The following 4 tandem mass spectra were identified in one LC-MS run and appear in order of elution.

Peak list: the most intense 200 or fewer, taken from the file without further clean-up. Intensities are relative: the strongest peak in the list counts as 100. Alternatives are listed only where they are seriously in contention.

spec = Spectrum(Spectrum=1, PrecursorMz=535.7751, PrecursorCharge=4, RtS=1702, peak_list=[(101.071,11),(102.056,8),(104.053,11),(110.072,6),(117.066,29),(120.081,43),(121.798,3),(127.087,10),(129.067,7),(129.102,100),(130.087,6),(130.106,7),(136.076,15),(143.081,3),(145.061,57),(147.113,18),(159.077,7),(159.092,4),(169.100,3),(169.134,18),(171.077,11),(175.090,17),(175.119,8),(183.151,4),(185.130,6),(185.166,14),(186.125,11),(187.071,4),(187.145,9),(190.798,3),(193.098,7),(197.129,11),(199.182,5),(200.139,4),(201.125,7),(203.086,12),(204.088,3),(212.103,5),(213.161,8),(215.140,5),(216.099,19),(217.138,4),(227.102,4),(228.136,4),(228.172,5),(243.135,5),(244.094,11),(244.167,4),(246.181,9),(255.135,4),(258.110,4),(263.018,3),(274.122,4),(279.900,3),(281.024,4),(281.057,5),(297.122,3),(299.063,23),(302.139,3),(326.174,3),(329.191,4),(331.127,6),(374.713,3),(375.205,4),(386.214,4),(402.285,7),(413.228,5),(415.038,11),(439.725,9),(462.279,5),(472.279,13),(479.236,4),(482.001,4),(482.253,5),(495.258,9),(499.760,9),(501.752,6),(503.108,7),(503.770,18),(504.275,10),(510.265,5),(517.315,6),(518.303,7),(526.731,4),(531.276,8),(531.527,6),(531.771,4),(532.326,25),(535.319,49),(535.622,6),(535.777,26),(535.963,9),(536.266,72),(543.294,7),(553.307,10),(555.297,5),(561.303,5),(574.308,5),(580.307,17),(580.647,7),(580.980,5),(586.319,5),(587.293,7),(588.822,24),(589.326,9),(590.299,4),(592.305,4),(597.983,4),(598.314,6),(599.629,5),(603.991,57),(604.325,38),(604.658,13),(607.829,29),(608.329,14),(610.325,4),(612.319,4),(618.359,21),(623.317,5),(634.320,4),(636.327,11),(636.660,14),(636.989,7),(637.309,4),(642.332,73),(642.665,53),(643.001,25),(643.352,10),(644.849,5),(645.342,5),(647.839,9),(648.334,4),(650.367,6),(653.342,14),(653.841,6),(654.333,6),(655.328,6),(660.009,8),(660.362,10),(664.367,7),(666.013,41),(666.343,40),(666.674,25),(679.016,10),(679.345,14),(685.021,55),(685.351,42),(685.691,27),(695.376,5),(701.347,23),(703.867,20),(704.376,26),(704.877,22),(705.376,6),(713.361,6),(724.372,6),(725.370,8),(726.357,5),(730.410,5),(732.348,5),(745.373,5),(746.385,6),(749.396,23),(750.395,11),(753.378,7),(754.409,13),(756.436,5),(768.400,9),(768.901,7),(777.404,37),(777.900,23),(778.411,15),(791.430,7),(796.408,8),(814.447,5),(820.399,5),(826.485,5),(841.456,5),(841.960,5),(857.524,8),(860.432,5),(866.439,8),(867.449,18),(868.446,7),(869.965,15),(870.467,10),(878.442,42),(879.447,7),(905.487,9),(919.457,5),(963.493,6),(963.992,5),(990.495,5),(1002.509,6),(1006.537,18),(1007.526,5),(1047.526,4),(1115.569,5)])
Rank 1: SGADAGKFTEAVKEMTDRVK (prob. 0.99)
Modified residues: none | Elemental formula: C90H150N26O32S | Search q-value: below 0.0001 | Source protein: F420-non-reducing hydrogenase vhu iron-sulfur subunit D (vhuD, Q6LWL3) | Residues: 106-125 | Taxon: Methanococcus maripaludis
Peak annotations:
- 147.113: y1 +K
- 246.181: y2 +V
- 402.285: y3 +R
- 517.315: y4 +D
- 618.359: y5 +T
- 749.396: y6 +M
- 375.205: y6²⁺
- 878.442: y7 +E
- 439.725: y7²⁺
- 1006.537: y8 +K
- 503.770: y8²⁺
- 553.307: y9²⁺ +V
- 588.822: y10²⁺ +A
- 653.342: y11²⁺ +E
- 703.867: y12²⁺ +T
- 777.404: y13²⁺ +F
- 841.456: y14²⁺ +K
- 561.303: y14³⁺
- 869.965: y15²⁺ +G
- 580.307: y15³⁺
- 905.487: y16²⁺ +A
- 603.991: y16³⁺
- 642.332: y17³⁺ +D
- 482.001: y17⁴⁺
- 666.013: y18³⁺ +A
- 499.760: y18⁴⁺
- 685.021: y19³⁺ +G
- 145.061: b2 +SG
- 216.099: b3 +A
- 331.127: b4 +D
- 129.102: y1-H2O
- 130.087: y1-NH3
- 228.172: y2-H2O
- 860.432: y7-H2O
- 495.258: y8-NH3²⁺
- 768.400: y13-H2O²⁺
- 623.317: b13-NH3²⁺
- 117.066: a2
- 531.276: prec-H2O⁴⁺
- 535.777: prec⁴⁺
- 101.071: internal-GA-CO
- 129.067: internal-GA
- 159.077: internal-AD-CO
- 186.125: internal-GK
- 187.071: internal-AD
- 244.094: internal-GAD
- 258.110: internal-ADA
- 102.056: imm. E
- 104.053: imm. M
- 120.081: imm. F
- 130.106: y1-H2O+i
- 482.253: y17⁴⁺+i
- 504.275: y8²⁺+i
- 531.527: prec-H2O⁴⁺+i
- 580.647: y15³⁺+i
- 580.980: y15³⁺+2i
- 589.326: y10²⁺+i
- 604.325: y16³⁺+i
- 604.658: y16³⁺+2i
- 642.665: y17³⁺+i
- 643.001: y17³⁺+2i
- 653.841: y11²⁺+i
- 666.343: y18³⁺+i
- 666.674: y18³⁺+2i
- 685.351: y19³⁺+i
- 685.691: y19³⁺+2i
- 750.395: y6+i
- 768.901: y13-H2O²⁺+i
- 777.900: y13²⁺+i
- 841.960: y14²⁺+i
- 870.467: y15²⁺+i
- 879.447: y7+i

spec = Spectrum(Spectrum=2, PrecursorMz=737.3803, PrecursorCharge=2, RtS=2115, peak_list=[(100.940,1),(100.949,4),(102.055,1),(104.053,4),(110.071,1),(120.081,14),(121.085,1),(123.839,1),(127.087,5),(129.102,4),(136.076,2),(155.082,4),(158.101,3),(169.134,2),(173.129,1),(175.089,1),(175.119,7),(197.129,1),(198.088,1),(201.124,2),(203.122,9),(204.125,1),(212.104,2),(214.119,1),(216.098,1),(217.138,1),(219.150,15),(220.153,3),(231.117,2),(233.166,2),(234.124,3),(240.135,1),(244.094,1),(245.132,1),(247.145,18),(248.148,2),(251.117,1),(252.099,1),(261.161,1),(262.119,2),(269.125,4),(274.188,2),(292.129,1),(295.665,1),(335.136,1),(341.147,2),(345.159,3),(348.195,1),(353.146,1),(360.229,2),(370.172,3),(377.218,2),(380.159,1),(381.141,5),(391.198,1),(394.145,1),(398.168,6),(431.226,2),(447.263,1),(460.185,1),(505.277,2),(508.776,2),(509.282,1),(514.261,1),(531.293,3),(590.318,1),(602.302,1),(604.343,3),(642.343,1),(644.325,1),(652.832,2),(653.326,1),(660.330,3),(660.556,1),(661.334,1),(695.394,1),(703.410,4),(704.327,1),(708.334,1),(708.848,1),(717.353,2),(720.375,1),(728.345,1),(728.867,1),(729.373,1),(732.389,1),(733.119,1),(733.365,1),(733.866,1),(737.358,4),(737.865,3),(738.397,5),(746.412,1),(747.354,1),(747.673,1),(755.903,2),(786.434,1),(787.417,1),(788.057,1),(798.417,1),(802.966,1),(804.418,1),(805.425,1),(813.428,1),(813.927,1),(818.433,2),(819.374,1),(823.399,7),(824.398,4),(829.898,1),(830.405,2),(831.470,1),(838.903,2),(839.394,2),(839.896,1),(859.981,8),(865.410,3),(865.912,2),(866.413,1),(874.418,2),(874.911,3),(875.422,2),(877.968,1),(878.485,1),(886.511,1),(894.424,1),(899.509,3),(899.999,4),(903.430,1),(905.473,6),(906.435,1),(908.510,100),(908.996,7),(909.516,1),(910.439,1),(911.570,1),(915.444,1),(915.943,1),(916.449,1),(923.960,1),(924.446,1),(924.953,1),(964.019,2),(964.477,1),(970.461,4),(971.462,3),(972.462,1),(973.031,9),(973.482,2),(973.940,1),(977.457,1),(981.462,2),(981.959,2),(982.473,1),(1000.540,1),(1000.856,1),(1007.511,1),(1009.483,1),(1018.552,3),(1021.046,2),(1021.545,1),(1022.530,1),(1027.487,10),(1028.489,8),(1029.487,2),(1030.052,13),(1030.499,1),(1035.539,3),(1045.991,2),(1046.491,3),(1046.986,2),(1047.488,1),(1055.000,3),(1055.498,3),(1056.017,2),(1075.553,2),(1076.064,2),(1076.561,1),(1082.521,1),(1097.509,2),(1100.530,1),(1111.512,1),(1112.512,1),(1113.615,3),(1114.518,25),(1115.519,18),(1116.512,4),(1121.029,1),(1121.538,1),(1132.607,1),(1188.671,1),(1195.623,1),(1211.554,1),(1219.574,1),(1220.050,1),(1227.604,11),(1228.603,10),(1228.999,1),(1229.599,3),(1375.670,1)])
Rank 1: VFISGFYENLER (prob. 0.90)
Modified residues: none | Elemental formula: C69H100N16O20 | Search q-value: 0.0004 | Source protein: Ferredoxin (ehbL, Q6LWT3) | Residues: 9-20 | Taxon: Methanococcus maripaludis
Peak annotations:
- 175.119: y1 +R
- 531.293: y4 +NLE
- 660.330: y5 +E
- 823.399: y6 +Y
- 970.461: y7 +F
- 1027.487: y8 +G
- 1114.518: y9 +S
- 1227.604: y10 +I
- 247.145: b2 +VF
- 360.229: b3 +I
- 447.263: b4 +S
- 514.261: y4-NH3
- 1009.483: y8-H2O
- 219.150: a2
- 728.867: prec-NH3²⁺
- 292.129: internal-SGF
- 348.195: internal-FIS
- 102.055: imm. E
- 120.081: imm. F
- 136.076: imm. Y
- 121.085: imm. F+i
- 220.153: a2+i
- 248.148: b2+i
- 661.334: y5+i
- 729.373: prec-NH3²⁺+i
- 824.398: y6+i
- 971.462: y7+i
- 972.462: y7+2i
- 1028.489: y8+i
- 1029.487: y8+2i
- 1115.519: y9+i
- 1228.603: y10+i
- 1229.599: y10+2i

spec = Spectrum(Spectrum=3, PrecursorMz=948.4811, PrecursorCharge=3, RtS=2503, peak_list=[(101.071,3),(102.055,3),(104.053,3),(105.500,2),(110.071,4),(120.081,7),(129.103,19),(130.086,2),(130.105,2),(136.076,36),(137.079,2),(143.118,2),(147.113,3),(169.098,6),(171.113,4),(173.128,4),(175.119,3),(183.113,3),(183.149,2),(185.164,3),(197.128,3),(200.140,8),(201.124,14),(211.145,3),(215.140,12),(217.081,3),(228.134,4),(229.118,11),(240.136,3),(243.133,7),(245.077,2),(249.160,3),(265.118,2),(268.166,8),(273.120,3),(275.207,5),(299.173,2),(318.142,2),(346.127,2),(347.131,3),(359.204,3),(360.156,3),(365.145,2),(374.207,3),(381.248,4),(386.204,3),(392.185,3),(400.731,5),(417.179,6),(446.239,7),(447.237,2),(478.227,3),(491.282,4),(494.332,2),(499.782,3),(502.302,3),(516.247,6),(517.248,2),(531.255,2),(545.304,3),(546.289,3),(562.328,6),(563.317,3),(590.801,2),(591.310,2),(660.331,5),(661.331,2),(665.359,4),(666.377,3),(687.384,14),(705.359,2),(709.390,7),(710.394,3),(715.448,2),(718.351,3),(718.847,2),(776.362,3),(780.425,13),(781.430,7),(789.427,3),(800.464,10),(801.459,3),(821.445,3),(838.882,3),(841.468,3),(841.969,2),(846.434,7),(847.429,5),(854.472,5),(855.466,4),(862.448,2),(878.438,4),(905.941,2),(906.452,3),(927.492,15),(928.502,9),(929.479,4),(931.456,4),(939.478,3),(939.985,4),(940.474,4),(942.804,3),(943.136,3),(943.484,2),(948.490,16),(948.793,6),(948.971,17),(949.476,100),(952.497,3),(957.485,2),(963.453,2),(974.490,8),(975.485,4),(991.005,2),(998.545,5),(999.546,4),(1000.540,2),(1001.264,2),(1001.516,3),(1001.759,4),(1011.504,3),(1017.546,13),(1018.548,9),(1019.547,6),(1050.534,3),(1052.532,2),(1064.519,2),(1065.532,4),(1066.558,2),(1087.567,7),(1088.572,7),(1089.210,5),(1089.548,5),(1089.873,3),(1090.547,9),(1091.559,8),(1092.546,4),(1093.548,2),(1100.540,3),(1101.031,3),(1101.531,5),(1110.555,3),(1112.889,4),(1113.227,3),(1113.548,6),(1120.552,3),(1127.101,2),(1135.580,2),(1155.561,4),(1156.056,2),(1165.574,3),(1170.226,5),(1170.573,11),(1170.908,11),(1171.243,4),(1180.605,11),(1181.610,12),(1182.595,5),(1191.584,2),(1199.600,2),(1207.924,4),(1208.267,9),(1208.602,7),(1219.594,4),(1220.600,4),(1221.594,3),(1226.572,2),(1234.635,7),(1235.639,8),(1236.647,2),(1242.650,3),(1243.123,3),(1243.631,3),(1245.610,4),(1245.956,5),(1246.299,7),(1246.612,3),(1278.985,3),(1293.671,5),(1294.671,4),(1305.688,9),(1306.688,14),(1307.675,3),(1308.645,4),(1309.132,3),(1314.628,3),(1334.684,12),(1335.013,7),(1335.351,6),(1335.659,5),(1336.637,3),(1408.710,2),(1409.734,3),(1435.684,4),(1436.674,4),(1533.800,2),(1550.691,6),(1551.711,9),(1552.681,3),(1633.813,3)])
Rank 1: DLMGVKPLYYIDTDEYFAFASEKK (prob. 0.90)
Modified residues: none | Elemental formula: C133H195N27O40S | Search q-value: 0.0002 | Source protein: Putative asparagine synthetase [glutamine-hydrolyzing] (asnB, Q6LYS0) | Residues: 160-183 | Taxon: Methanococcus maripaludis
Peak annotations:
- 147.113: y1 +K
- 275.207: y2 +K
- 491.282: y4 +SE
- 562.328: y5 +A
- 709.390: y6 +F
- 780.425: y7 +A
- 927.492: y8 +F
- 1090.547: y9 +Y
- 1219.594: y10 +E
- 1435.684: y12 +TD
- 718.351: y12²⁺
- 1550.691: y13 +D
- 1100.540: y18²⁺
- 229.118: b2 +DL
- 360.156: b3 +M
- 417.179: b4 +G
- 516.247: b5 +V
- 854.472: b8 +KPL
- 1017.546: b9 +Y
- 1180.605: b10 +Y
- 590.801: b10²⁺
- 1293.671: b11 +I
- 1408.710: b12 +D
- 129.103: y1-H2O
- 130.086: y1-NH3
- 1155.561: y19-H2O²⁺
- 201.124: a2
- 942.804: prec-NH3³⁺
- 374.207: internal-PLY
- 502.302: internal-KPLY
- 102.055: imm. E
- 104.053: imm. M
- 120.081: imm. F
- 136.076: imm. Y
- 130.105: y1-H2O+i
- 137.079: imm. Y+i
- 517.248: b5+i
- 710.394: y6+i
- 718.847: y12²⁺+i
- 781.430: y7+i
- 928.502: y8+i
- 943.136: prec-NH3³⁺+i
- 1018.548: b9+i
- 1019.547: b9+2i
- 1091.559: y9+i
- 1156.056: y19-H2O²⁺+i
- 1181.610: b10+i
- 1220.600: y10+i
- 1221.594: y10+2i
- 1294.671: b11+i
Likely interfering peptide: ISYGGIAFLQSVDVSPSR/2 at m/z 948.50, with y1 175.119, y3 359.204, b5 478.227, y5 545.304, b6 591.310, y6 660.331, y8 846.434, y9 974.490, y10 1087.567, y11 1234.635

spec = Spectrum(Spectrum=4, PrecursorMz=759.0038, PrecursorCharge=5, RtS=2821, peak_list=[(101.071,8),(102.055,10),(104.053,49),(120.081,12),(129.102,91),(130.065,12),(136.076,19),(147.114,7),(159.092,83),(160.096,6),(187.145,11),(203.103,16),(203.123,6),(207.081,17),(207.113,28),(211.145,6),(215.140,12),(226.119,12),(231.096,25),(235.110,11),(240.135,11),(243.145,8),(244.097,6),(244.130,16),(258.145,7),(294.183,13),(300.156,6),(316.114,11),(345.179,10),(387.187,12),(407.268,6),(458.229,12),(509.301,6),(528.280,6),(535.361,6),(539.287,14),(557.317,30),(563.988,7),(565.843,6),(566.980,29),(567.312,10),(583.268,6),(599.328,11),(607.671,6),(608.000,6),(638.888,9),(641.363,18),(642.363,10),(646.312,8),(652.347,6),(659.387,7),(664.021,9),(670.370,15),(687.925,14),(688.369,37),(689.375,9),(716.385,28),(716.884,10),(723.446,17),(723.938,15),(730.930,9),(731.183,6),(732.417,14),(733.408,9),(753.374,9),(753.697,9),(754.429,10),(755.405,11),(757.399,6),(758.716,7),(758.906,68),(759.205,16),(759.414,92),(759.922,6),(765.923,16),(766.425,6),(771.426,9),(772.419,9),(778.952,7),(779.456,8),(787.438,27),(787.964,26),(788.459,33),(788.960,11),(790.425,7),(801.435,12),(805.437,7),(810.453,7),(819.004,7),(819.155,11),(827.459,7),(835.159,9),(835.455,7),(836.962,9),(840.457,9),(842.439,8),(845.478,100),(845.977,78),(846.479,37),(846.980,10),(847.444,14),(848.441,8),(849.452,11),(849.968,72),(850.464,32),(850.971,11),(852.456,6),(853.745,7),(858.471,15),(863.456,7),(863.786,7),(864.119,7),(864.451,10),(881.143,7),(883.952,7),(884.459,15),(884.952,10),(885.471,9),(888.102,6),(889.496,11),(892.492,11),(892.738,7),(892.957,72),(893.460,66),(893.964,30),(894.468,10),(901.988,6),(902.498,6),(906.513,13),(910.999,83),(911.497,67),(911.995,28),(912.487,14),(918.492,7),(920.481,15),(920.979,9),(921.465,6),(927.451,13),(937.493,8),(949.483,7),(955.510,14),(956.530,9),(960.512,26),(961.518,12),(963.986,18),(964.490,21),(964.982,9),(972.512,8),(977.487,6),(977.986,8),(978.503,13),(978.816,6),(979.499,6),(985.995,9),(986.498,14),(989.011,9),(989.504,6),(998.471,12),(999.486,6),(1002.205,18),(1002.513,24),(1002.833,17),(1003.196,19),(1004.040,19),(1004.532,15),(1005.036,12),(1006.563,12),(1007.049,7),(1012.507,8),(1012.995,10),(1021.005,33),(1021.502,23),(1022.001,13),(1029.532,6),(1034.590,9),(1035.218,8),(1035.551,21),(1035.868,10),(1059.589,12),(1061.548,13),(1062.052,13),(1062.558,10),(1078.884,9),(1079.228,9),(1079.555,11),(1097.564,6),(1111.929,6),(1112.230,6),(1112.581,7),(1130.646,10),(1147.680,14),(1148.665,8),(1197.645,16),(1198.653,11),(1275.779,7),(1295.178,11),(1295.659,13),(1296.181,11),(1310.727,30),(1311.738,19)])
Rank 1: DKTIVMVASEKPIEQDWMDEAVKLQEELKIFK (prob. 0.99)
Modified residues: none | Elemental formula: C170H276N40O53S2 | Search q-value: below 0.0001 | Source protein: Methanogenesis marker protein 17 (MMP0656, Q6LZH2) | Residues: 152-183 | Taxon: Methanococcus maripaludis
Peak annotations:
- 147.114: y1 +K
- 294.183: y2 +F
- 407.268: y3 +I
- 535.361: y4 +K
- 906.513: y7 +EEL
- 1034.590: y8 +Q
- 1147.680: y9 +L
- 1275.779: y10 +K
- 687.925: y11²⁺ +V
- 723.446: y12²⁺ +A
- 787.964: y13²⁺ +E
- 845.478: y14²⁺ +D
- 563.988: y14³⁺
- 910.999: y15²⁺ +M
- 607.671: y15³⁺
- 1004.040: y16²⁺ +W
- 1061.548: y17²⁺ +D
- 1295.178: y21²⁺
- 949.483: y23³⁺ +EK
- 978.503: y24³⁺ +S
- 1002.205: y25³⁺ +A
- 1035.218: y26³⁺ +V
- 1078.884: y27³⁺ +M
- 1111.929: y28³⁺ +V
- 244.130: b2 +DK
- 345.179: b3 +T
- 688.369: b6 +IVM
- 787.438: b7 +V
- 858.471: b8 +A
- 771.426: b14²⁺
- 835.455: b15²⁺ +Q
- 892.957: b16²⁺ +D
- 985.995: b17²⁺ +W
- 129.102: y1-H2O
- 889.496: y7-NH3
- 1130.646: y9-NH3
- 778.952: y13-H2O²⁺
- 779.456: y13-NH3²⁺
- 836.962: y14-NH3²⁺
- 901.988: y15-H2O²⁺
- 226.119: b2-H2O
- 670.370: b6-H2O
- 840.457: b8-H2O
- 883.952: b16-H2O²⁺
- 884.459: b16-NH3²⁺
- 977.487: b17-NH3²⁺
- 755.405: prec-H2O⁵⁺
- 187.145: internal-TI-CO
- 211.145: internal-PI
- 215.140: internal-TI
- 300.156: internal-EAV
- 316.114: internal-DEA
- 101.071: imm. Q
- 102.055: imm. E
- 104.053: imm. M
- 120.081: imm. F
- 159.092: imm. W
- 160.096: imm. W+i
- 689.375: b6+i
- 788.459: y13²⁺+i
- 788.960: y13²⁺+2i
- 845.977: y14²⁺+i
- 846.479: y14²⁺+2i
- 846.980: y14²⁺+3i
- 893.460: b16²⁺+i
- 893.964: b16²⁺+2i
- 894.468: b16²⁺+3i
- 911.497: y15²⁺+i
- 911.995: y15²⁺+2i
- 977.986: b17-NH3²⁺+i
- 986.498: b17²⁺+i
- 1035.551: y26³⁺+i
- 1062.052: y17²⁺+i
- 1062.558: y17²⁺+2i
- 1079.228: y27³⁺+i
- 1079.555: y27³⁺+2i
Likely interfering peptide: ASVEAVIDGINKLMG/2 at m/z 758.91, with y2 207.081, b3 258.145, b4 387.187, b5 458.229, b10 955.510, y10 1059.589, b12 1197.645, b13 1310.727

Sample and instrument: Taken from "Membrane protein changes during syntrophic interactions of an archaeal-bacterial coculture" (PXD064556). The study's record names Nitratidesulfovibrio vulgaris str. Hildenborough and Methanococcus maripaludis S2. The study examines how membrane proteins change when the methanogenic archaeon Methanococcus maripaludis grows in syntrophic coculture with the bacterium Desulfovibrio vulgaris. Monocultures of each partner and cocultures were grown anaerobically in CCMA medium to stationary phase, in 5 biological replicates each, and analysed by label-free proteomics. Sample details: treatment: monoculture; material: whole cells; medium: CCMA medium, anaerobic, 37 °C; time: stationary phase. Digest: trypsin. The measurements used Orbitrap Exploris 480 as the mass spectrometer and HCD for fragmentation.